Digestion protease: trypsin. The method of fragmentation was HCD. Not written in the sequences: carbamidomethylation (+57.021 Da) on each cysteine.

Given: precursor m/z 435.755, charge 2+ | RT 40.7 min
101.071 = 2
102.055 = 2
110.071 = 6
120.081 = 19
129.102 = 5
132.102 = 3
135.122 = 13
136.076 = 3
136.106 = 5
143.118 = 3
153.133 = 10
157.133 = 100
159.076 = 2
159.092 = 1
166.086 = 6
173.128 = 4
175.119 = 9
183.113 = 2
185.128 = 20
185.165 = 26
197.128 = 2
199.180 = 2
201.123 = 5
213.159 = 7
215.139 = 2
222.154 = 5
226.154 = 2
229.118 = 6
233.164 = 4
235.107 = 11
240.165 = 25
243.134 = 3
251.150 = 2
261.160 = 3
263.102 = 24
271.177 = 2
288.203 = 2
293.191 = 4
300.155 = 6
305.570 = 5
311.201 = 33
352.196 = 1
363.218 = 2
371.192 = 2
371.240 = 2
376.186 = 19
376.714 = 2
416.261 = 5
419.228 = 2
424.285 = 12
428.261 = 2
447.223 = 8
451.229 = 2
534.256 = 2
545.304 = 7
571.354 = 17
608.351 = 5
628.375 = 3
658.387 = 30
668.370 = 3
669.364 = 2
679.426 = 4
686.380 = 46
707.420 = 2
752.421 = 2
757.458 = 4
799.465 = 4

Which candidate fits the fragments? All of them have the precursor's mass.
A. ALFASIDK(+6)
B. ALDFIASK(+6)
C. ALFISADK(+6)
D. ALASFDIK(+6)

B; ALDFIASK(+6).

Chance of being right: 0.99
Peak labels:
120.081	Imm-F
135.122	y1-H2O
136.106	y1-NH3
153.133	y1
157.133	a2
159.076	internal AS
185.128	b2
201.123	internal LD-CO
222.154	y2-H2O
229.118	internal LD
233.164	internal FI-CO
235.107	internal DF-CO
240.165	y2
261.160	internal FI
263.102	internal DF
293.191	y3-H2O
300.155	b3
311.201	y3
376.186	internal LDF
419.228	a4
424.285	y4
447.223	b4
571.354	y5
668.370	y6-H2O
686.380	y6
799.465	y7